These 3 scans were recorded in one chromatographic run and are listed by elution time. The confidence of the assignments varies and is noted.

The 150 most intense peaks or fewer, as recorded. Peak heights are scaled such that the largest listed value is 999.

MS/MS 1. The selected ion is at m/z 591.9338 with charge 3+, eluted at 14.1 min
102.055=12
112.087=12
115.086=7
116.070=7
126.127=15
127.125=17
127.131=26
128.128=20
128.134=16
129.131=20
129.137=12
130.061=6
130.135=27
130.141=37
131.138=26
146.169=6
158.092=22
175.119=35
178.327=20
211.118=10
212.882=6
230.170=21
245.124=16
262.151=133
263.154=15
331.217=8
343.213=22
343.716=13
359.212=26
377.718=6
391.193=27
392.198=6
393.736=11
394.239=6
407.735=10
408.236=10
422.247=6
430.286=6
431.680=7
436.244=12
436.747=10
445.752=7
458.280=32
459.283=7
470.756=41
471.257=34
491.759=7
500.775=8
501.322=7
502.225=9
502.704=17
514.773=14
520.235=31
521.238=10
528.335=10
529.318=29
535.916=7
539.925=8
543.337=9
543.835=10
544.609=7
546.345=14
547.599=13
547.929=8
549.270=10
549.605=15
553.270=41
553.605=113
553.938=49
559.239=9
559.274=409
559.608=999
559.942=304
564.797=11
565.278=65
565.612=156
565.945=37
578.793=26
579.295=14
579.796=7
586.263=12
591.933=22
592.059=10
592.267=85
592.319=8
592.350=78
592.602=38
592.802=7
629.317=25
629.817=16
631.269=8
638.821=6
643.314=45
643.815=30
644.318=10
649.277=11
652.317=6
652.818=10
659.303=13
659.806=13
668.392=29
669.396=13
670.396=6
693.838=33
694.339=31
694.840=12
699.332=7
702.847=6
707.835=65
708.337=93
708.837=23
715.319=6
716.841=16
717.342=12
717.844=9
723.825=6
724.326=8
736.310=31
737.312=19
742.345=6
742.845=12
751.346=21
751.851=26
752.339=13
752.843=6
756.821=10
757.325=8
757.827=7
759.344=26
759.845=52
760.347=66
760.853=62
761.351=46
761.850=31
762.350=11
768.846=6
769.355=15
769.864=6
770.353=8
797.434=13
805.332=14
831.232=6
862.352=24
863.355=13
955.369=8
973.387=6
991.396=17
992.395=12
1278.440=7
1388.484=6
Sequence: [TMT6plex]-EVAREGS[Phospho]SEEESR - firm, 98%
Explained intensity: 40%
Bonds covered: 12 of 12
Source protein: Histidine-rich calcium-binding protein (Hrc, Q9WVE4)
Annotated peaks: 559.274 prec-H3PO4+++, 262.151 y2, 708.337 b11-H3PO4++ isotope, 707.835 b11-H3PO4++, 643.314 b10-H3PO4++, 470.756 b7-H3PO4++, 130.141 reporter, 175.119 y1, 471.257 b7-H3PO4++ isotope, 458.280 b2, 520.235 y4, 736.310 y6, 643.815 b10-H3PO4++ isotope, 529.318 b3, 668.392 b4-NH3, 130.135 reporter, 391.193 y3, 127.131 reporter, 751.851 b12-H3PO4++ isotope, 131.138 reporter, 359.212 b1, 578.793 b9-H3PO4++, 862.352 y8-H3PO4, 708.837 b11-H3PO4++ 2nd isotope, 343.213 b4++, 591.933 prec+++, 158.092 y1-NH3, 751.346 b12-H3PO4++, 230.170 tag ion, 129.131 reporter, 128.128 reporter, 737.312 y6 isotope, 127.125 reporter, 991.396 y9-H3PO4, 128.134 reporter, 245.124 y2-NH3, 263.154 y2 isotope, 126.127 reporter, 579.295 b9-H3PO4++ isotope, 805.332 y7-H3PO4, 343.716 b4++ isotope, 863.355 y8-H3PO4 isotope, 659.303 y12-H3PO4++, 797.434 b5-NH3, 659.806 y12-H3PO4++ isotope, 669.396 b4-NH3 isotope, 102.055 Imm-E, 586.263 prec-NH3+++, 129.137 reporter, 992.395 y9-H3PO4 isotope, 112.087 Imm-R-NH3, 436.244 b6++, 649.277 y5, 521.238 y4 isotope, 644.318 b10-H3PO4++ 2nd isotope, 407.735 b5++, 756.821 b11++, 436.747 b6++ isotope, 408.236 b5++ isotope, 502.225 y4-H2O, 757.325 b11++ isotope, 631.269 y5-H2O, 331.217 a1, 501.322 a3, 459.283 b2 isotope, 757.827 b11++ 2nd isotope, 431.680 y8-H3PO4++, 579.796 b9-H3PO4++ 2nd isotope, 670.396 b4-NH3 2nd isotope, 430.286 a2, 392.198 y3 isotope

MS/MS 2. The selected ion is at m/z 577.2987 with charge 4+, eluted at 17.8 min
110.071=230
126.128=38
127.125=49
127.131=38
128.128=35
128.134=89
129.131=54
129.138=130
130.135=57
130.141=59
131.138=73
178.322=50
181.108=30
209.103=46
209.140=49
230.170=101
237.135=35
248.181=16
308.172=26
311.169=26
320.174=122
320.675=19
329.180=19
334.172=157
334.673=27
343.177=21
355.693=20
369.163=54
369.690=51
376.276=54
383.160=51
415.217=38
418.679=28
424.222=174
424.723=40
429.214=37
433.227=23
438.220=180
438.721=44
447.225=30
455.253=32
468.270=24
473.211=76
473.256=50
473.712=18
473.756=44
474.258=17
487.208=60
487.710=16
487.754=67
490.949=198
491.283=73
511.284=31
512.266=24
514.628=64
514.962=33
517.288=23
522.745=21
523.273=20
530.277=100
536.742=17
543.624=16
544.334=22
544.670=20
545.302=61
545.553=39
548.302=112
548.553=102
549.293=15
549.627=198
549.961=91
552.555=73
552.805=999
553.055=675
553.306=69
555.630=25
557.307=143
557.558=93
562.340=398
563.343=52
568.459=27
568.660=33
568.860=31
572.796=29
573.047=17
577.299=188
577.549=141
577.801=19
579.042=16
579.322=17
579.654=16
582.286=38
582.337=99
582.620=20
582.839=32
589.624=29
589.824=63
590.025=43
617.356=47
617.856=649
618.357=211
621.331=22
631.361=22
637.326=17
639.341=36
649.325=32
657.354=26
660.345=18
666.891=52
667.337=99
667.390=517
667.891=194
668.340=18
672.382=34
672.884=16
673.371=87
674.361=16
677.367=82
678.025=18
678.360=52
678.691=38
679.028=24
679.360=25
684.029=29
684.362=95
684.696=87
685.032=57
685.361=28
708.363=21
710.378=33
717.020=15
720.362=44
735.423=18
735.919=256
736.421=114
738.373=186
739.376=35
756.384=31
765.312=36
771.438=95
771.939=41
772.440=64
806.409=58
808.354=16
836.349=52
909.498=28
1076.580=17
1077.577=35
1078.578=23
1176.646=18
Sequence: [TMT6plex]-ENGIY[Phospho]SVTFTLLSGPSRR - speculative, 35%; [TMT6plex]-ENGIYS[Phospho]VTFTLLSGPSRR - speculative, 5%
Same sequence; the site is what is uncertain.
Annotated peaks, assuming the first: 552.805 prec-H3PO4++++, 553.055 prec-H3PO4++++ isotope, 617.856 y11++, 667.390 y12++, 618.357 y11++ isotope, 667.891 y12++ isotope, 577.299 prec++++, 577.549 prec++++ isotope, 129.138 reporter, 230.170 tag ion, 530.277 b3, 128.134 reporter, 131.138 reporter, 553.306 prec-H3PO4++++ 2nd isotope, 130.141 reporter, 130.135 reporter, 129.131 reporter, 473.256 b2, 127.125 reporter, 126.128 reporter, 127.131 reporter, 128.128 reporter, 455.253 b2-H2O, 572.796 prec-H2O++++, 512.266 b3-H2O, 577.801 prec++++ 2nd isotope, 573.047 prec-NH3++++, 474.258 b2 isotope

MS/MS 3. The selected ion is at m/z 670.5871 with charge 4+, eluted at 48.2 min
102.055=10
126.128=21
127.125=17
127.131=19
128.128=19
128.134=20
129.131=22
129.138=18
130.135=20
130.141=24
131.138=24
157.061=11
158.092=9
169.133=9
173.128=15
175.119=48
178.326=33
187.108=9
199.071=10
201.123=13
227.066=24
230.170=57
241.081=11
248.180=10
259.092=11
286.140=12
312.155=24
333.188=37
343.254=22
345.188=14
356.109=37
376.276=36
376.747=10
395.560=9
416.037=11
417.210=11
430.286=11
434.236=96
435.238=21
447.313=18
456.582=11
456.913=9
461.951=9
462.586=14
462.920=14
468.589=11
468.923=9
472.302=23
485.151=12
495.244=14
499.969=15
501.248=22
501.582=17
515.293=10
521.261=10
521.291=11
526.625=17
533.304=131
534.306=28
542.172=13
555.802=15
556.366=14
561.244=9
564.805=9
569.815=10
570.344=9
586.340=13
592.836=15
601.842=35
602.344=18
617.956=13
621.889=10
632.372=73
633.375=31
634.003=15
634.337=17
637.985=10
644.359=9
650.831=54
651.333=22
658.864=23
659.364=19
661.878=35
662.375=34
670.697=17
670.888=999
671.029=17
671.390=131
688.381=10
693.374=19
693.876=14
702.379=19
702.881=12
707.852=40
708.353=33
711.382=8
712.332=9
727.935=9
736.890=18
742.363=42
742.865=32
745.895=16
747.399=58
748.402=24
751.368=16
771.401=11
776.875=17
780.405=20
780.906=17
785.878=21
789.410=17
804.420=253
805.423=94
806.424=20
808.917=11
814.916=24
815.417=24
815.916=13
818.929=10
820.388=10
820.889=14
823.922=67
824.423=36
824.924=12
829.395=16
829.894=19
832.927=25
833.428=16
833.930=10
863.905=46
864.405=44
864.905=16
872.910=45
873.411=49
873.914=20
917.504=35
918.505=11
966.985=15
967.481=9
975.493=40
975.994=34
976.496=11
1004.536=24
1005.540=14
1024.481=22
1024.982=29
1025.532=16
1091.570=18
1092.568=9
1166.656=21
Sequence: [TMT6plex]-LSS[Phospho]SK[TMT6plex]SGDNSSSSLGDVVTGTR - tentative, 60%; [TMT6plex]-LSSS[Phospho]K[TMT6plex]SGDNSSSSLGDVVTGTR - speculative, 35%
Same sequence; the site is what is uncertain.
Source protein: Voltage-dependent L-type calcium channel subunit beta-1 (Cacnb1, Q8R3Z5)
Annotated peaks, assuming the first: 804.420 y8, 533.304 y5, 434.236 y4, 805.423 y8 isotope, 632.372 y6, 747.399 y7, 230.170 tag ion, 650.831 b8++, 873.411 b13-H2O++ isotope, 175.119 y1, 872.910 b13-H2O++, 742.363 b10-H2O++, 975.493 b16-H3PO4++, 707.852 b9++, 333.188 y3, 917.504 y9, 601.842 b8-H3PO4++, 975.994 b16-H3PO4++ isotope, 708.353 b9++ isotope, 742.865 b10-H2O++ isotope, 633.375 y6 isotope, 1024.982 b16++ isotope, 534.306 y5 isotope, 832.927 b13-H3PO4++, 131.138 reporter, 748.402 y7 isotope, 130.141 reporter, 1004.536 y10, 472.302 b5-H3PO4++, 658.864 b9-H3PO4++, 343.254 b1, 651.333 b8++ isotope, 129.131 reporter, 1024.481 b16++, 785.878 b11-H2O++, 435.238 y4 isotope, 126.128 reporter, 873.914 b13-H2O++ 2nd isotope, 128.134 reporter, 130.135 reporter, 806.424 y8 2nd isotope, 829.894 b12-NH3++, 127.131 reporter, 128.128 reporter, 659.364 b9-H3PO4++ isotope, 702.379 b10-H3PO4++, 129.138 reporter, 1091.570 y11, 602.344 b8-H3PO4++ isotope, 127.125 reporter, 789.410 b12-H3PO4++, 745.895 b11-H3PO4++, 829.395 b12-H2O++, 833.428 b13-H3PO4++ isotope, 751.368 b10++, 173.128 internal SL-CO, 555.802 b6-H2O++, 1005.540 y10 isotope, 586.340 b4-H3PO4, 201.123 internal SL, 702.881 b10-H3PO4++ isotope, 286.140 internal LGD, 521.291 b5++, 430.286 b2, 976.496 b16-H3PO4++ 2nd isotope, 417.210 y4-NH3, 918.505 y9 isotope, 515.293 y5-H2O, 833.930 b13-H3PO4++ 2nd isotope, 158.092 y1-NH3, 564.805 b6++, 1092.568 y11 isotope

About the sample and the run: Taxon: Mus musculus. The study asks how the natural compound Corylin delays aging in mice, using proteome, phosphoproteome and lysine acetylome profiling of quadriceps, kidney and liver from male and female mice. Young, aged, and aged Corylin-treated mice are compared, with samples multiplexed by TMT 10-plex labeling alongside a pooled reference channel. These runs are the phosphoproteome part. Sample conditions: strain: C57BL/6J; material: quadriceps muscle; extract: TiO2 phosphopeptide enrichment (acetyl-lysine flow-through); sex: male; mixed groups: young, aged, aged + Corylin, pooled reference. The digest was prepared with trypsin. Acquisition instrument: Orbitrap Fusion Lumos.